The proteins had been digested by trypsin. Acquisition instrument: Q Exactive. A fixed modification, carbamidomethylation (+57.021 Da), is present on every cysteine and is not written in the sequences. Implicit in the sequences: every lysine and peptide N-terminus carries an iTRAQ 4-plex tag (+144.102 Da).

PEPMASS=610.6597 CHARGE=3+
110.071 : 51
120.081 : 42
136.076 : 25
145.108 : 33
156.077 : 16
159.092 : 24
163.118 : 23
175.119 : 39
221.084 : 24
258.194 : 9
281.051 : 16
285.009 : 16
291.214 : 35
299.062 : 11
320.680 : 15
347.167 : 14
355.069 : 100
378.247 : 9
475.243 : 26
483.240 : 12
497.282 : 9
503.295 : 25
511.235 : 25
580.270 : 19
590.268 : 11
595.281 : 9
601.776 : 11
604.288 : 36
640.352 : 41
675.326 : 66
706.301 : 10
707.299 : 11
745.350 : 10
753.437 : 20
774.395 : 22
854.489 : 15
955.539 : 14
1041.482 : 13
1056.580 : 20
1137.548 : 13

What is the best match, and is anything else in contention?
VCAEAVTTTLHQVTR
Chance of being right: 99%

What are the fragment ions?
y1 +R 175.119
y4 +QVT 503.295
y5 +H 640.352
y5^2 320.680
y6 +L 753.437
y7 +T 854.489
y8 +T 955.539
y9 +T 1056.580
b3 +VCA 475.243
b4 +E 604.288
b5 +A 675.326
b6 +V 774.395
Imm-H 110.071
cleaved tag 145.108

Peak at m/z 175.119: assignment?
The peak at m/z 175.119 comes from y1, that is, the last residue (R), charge 1+.

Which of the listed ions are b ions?
b3, b4, b5 and b6.

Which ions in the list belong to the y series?
y1, y4, y5, y6, y7, y8 and y9.